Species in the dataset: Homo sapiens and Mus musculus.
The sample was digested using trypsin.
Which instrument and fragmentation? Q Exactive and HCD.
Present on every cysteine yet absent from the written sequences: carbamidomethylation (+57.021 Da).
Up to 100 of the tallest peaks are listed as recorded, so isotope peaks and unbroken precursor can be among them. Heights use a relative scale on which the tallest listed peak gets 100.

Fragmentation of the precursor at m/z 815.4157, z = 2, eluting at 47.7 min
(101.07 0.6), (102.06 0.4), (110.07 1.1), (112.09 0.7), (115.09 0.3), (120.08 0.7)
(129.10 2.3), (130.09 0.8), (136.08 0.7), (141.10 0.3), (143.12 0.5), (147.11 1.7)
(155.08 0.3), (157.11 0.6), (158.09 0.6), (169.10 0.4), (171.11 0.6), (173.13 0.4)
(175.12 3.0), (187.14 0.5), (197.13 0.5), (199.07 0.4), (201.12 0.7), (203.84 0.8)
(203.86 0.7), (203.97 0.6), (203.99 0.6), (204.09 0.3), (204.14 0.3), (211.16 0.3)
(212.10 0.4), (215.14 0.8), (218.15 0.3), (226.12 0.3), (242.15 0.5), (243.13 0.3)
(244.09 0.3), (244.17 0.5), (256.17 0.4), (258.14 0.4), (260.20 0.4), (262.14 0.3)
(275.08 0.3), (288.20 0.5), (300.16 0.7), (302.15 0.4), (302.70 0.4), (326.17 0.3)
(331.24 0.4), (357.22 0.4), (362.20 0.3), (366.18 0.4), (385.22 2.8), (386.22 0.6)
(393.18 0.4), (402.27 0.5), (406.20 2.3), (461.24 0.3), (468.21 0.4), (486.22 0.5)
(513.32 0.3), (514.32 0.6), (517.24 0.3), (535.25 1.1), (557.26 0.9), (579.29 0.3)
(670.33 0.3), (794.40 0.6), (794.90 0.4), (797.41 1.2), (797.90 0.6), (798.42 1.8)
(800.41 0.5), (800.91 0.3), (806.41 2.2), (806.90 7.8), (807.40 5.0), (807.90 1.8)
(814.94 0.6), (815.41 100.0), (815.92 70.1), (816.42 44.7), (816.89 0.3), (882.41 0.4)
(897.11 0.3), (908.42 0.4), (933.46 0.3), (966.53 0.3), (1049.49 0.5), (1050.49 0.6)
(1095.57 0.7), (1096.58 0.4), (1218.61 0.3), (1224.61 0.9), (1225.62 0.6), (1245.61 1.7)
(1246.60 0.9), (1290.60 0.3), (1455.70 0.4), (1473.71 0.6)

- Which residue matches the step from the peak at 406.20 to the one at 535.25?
  The spacing of 129.05 matches glutamate (E), whose residue mass is 129.04.

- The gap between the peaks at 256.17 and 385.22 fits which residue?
  The peaks are 129.05 apart, matching glutamate (E) with residue mass 129.04.

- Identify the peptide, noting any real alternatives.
  RVEGPGSLGLEESGSR, almost certain, 99%

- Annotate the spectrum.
  175.12 y1, 406.20 y4, 535.25 y5, 1245.61 y13, 1473.71 y15, 256.17 b2, 385.22 b3, 966.53 b10, 1095.57 b11, 1224.61 b12, 1455.70 b15, 157.11 y1-H2O, 158.09 y1-NH3, 302.15 y3-NH3, 517.24 y5-H2O, 579.29 b6-NH3, 357.22 a3, 806.41 precursor-H2O²⁺, 806.90 precursor-NH3²⁺, 815.41 precursor²⁺, 212.10 int(GPG), 258.14 int(GSL), 300.16 int(GLE), 102.06 immonium E, 112.09 immonium R-NH3, 386.22 b3 iso1, 807.40 precursor-NH3²⁺ iso1, 807.90 precursor-NH3²⁺ iso2, 815.92 precursor²⁺ iso1, 816.42 precursor²⁺ iso2, 1096.58 b11 iso1, 1225.62 b12 iso1, 1246.60 y13 iso1

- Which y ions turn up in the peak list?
  y1, y4, y5, y13 and y15.

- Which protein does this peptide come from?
  Nuclear inhibitor of protein phosphatase 1 (PPP1R8, Q12972, Homo sapiens), residues 237 to 252.